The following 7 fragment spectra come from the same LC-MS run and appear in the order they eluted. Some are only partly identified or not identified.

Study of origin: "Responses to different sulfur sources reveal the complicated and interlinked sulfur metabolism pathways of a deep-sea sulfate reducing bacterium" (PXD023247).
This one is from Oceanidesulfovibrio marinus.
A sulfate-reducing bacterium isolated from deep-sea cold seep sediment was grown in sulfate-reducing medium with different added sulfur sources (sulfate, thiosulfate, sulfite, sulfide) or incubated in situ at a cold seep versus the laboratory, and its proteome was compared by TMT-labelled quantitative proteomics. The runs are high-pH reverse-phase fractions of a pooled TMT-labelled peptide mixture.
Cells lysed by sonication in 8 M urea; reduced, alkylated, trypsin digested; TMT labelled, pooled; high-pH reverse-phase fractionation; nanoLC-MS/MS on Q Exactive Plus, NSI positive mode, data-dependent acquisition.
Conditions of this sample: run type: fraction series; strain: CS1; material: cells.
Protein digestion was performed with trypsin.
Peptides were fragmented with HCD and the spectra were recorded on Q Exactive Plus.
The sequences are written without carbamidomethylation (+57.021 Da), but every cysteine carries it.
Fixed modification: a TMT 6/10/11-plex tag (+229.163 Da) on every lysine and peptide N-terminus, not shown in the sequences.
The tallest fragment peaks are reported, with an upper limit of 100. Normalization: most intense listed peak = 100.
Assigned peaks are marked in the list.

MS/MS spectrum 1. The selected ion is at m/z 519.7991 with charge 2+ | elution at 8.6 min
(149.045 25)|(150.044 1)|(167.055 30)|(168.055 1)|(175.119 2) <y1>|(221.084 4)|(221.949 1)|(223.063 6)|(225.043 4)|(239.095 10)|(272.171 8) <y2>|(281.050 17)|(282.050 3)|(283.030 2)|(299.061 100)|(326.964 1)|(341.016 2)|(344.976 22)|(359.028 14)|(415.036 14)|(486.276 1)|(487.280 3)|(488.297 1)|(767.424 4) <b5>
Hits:
1. TLHADPR [probable]
Elemental formula: C42[13C]4H76N13[15N]O13; Cleavages seen: 2 of 6; Organism: Oceanidesulfovibrio marinus; Stretches of unproven order: T1-D5

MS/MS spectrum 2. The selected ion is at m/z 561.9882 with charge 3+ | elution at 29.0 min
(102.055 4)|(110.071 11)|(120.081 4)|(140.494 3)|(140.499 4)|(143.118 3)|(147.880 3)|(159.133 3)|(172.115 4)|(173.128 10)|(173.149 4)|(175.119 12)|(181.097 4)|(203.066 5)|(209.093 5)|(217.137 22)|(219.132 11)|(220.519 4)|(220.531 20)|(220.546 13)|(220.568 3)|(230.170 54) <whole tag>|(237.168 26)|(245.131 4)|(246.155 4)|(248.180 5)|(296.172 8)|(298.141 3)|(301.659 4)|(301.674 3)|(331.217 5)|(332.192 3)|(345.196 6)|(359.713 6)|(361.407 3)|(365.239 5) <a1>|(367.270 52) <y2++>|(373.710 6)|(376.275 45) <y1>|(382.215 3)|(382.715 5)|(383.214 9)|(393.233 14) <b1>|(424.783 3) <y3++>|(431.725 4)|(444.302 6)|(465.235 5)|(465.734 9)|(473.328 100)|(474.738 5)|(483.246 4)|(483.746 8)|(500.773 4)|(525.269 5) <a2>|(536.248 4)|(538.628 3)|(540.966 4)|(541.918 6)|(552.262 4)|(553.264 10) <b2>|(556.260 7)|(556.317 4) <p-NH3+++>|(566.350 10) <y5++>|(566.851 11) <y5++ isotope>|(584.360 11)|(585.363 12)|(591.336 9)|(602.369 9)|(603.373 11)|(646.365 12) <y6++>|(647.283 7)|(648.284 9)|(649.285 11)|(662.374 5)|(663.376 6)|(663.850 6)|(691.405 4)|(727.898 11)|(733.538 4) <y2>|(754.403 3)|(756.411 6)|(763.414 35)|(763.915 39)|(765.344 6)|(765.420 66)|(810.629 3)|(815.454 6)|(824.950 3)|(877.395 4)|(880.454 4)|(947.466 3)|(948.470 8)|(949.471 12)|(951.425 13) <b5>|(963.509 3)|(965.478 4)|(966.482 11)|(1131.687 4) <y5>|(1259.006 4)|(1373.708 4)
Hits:
1. YCPWDKK [probable]
Elemental formula: C70[13C]12H125N14[15N]3O18S; Cleavages seen: 5 of 6; Organism: Oceanidesulfovibrio marinus; Stretches of unproven order: P3-W4

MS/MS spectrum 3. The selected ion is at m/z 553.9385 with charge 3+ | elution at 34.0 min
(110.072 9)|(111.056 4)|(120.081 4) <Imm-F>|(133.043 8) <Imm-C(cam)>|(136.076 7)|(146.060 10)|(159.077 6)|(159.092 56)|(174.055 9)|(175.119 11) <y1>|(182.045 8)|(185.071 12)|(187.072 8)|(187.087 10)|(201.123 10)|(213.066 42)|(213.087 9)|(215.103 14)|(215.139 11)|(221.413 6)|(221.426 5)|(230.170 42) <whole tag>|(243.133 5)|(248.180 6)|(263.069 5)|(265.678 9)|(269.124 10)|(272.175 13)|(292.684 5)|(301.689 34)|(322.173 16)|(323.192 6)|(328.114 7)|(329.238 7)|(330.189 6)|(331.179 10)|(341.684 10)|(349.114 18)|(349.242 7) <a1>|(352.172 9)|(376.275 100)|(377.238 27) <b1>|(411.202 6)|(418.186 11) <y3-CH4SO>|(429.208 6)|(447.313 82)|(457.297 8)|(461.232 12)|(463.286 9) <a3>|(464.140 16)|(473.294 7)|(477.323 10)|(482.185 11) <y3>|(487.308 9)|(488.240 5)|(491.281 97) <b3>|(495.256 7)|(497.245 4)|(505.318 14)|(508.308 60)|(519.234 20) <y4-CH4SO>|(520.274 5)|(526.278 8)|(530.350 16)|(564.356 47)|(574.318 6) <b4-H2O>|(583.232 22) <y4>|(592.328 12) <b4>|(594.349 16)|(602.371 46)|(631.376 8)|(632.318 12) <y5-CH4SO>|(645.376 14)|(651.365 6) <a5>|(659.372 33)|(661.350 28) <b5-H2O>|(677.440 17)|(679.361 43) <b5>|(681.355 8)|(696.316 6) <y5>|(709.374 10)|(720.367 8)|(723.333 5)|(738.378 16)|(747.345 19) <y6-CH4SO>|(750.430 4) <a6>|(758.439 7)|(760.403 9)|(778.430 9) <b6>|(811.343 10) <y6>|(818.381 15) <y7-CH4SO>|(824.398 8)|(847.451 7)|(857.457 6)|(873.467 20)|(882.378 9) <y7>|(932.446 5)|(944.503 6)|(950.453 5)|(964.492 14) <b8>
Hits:
1. FGGTSVADLTCM(ox)R [confident]
Elemental formula: C66[13C]4H115N18[15N]O23S2; Cleavages seen: 10 of 12; Stretches of unproven order: C11-M12

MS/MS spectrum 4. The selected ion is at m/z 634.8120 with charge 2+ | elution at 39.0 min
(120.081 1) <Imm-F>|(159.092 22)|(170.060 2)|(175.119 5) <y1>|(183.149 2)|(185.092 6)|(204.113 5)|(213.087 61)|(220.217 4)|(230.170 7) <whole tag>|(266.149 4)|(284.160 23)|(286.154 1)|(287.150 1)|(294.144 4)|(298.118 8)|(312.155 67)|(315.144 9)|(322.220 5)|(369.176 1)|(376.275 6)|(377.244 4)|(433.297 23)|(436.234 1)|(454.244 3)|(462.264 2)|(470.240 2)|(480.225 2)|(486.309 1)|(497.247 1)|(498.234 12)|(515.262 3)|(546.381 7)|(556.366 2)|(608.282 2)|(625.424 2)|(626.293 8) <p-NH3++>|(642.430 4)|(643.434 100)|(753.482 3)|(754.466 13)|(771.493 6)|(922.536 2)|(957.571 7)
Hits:
1. YEYFFDR [possible]

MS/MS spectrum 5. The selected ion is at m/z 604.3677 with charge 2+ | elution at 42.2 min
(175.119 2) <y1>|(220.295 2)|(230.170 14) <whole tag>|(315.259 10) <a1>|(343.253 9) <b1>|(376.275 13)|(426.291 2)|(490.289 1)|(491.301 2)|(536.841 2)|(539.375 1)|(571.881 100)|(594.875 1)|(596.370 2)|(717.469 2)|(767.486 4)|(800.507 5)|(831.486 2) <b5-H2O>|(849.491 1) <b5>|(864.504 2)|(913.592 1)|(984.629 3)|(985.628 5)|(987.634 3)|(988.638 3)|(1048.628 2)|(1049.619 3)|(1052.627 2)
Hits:
1. ILETYLAR [probable]
Elemental formula: C53[13C]4H95N12[15N]O15; Cleavages seen: 3 of 7; Stretches of unproven order: L2-Y5, L6-A7

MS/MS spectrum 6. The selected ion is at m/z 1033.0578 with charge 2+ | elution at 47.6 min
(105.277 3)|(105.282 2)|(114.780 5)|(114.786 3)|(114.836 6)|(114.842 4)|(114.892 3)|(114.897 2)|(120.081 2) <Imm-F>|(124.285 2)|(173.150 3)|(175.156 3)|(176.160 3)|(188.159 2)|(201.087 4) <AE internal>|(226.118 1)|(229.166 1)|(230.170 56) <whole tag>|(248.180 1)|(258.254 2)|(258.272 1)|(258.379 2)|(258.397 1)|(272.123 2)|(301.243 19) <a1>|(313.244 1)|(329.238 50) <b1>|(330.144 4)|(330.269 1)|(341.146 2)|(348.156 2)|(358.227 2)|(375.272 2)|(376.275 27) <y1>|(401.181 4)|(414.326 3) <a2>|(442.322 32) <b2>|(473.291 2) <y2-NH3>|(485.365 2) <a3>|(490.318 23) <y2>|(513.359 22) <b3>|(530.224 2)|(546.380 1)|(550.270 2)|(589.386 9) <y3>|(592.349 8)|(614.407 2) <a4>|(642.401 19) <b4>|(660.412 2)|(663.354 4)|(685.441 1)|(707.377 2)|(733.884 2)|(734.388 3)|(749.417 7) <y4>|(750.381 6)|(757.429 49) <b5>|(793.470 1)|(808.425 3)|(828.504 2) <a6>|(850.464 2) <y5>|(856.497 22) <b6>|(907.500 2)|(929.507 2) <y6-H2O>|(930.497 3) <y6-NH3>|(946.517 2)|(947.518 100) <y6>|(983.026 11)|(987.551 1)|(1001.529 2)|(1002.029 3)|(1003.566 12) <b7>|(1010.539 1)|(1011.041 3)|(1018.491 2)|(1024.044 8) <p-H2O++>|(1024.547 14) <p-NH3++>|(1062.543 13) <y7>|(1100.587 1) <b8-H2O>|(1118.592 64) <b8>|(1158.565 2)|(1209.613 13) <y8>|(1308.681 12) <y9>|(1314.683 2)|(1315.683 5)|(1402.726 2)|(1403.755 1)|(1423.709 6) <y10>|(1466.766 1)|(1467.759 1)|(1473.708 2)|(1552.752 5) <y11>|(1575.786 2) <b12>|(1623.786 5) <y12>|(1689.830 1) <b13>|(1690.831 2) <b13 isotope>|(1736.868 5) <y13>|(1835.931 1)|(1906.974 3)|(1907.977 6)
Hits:
1. VLAEDVFDPTCVNK [confident]
Elemental formula: C86[13C]8H151N19[15N]2O28S; Cleavages seen: 13 of 13; Organism: Oceanidesulfovibrio marinus; Stretches of unproven order: none

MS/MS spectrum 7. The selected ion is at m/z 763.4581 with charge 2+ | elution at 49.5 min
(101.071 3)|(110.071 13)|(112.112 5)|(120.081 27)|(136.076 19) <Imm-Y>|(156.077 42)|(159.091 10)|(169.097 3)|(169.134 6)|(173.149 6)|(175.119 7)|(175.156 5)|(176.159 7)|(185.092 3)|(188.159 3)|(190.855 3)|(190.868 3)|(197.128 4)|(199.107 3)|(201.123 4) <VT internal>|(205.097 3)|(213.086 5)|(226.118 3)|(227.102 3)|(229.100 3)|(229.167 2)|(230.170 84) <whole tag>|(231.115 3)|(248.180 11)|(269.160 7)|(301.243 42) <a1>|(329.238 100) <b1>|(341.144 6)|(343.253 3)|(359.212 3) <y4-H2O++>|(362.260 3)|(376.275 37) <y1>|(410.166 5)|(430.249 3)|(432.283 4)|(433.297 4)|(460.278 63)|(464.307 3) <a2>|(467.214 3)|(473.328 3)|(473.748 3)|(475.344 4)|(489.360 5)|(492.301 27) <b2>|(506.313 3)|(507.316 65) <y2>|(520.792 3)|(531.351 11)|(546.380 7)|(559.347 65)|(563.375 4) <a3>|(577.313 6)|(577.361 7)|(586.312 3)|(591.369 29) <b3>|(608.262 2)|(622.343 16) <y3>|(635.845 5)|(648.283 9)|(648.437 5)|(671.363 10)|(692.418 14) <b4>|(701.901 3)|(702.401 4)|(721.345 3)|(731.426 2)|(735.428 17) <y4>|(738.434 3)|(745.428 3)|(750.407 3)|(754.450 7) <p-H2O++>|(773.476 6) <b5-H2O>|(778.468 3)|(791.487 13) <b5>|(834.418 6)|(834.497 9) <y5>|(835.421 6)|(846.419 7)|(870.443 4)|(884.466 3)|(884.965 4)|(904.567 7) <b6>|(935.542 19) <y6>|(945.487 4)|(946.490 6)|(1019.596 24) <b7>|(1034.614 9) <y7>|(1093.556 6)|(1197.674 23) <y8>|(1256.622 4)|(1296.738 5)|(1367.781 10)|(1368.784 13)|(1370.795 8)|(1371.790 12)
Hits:
1. VYVTVLDMK [confident]
Elemental formula: C65[13C]8H122N12[15N]2O18S; Cleavages seen: 8 of 8; Organism: Oceanidesulfovibrio marinus; Stretches of unproven order: none